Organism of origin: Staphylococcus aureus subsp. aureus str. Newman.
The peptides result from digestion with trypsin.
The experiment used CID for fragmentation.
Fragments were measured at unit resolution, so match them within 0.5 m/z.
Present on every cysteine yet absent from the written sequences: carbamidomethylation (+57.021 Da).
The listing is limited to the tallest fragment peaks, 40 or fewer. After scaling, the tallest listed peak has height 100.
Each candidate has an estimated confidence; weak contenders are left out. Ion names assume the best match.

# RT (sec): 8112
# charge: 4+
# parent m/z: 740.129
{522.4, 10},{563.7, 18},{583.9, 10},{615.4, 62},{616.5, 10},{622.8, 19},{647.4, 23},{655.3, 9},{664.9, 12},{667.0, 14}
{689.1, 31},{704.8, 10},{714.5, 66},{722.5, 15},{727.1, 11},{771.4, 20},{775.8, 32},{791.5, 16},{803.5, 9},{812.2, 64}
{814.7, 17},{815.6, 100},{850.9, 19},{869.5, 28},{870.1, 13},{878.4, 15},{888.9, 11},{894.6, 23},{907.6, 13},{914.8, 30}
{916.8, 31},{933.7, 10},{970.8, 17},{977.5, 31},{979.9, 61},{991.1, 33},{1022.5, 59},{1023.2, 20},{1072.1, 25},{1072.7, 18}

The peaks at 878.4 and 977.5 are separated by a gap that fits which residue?
The gap amounts to 99.1; the matching residue is valine (V) at residue mass 99.1.

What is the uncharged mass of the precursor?
First m/z − 1.00728, then × 4: 2956.487 Da.

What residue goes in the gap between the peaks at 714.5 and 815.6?
Observed 101.1, residue mass 101.0, matched to threonine (T).

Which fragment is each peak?
815.6 y7; 714.5 y6; 812.2 y14++; 615.4 y5; 1022.5 b17++; 991.1 y17++; 916.8 b15++; 977.5 b8; 689.1 y12++; 869.5 y15++; 1072.1 b18++; 647.4 b5; 771.4 y20+++; 791.5 b13++; 878.4 b7; 907.6 b15-H2O++; 616.5 y5 iso1; 933.7 y16++

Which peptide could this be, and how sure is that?
YLQEICAVDQDFVK[Label:13C(6)15N(2)]NPDVTVEAFLK[Label:13C(6)15N(2)] (confidence 99%)

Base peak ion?
m/z 815.6 is assigned as y7, that is, the last 7 residues (TVEAFLK), charge 1+.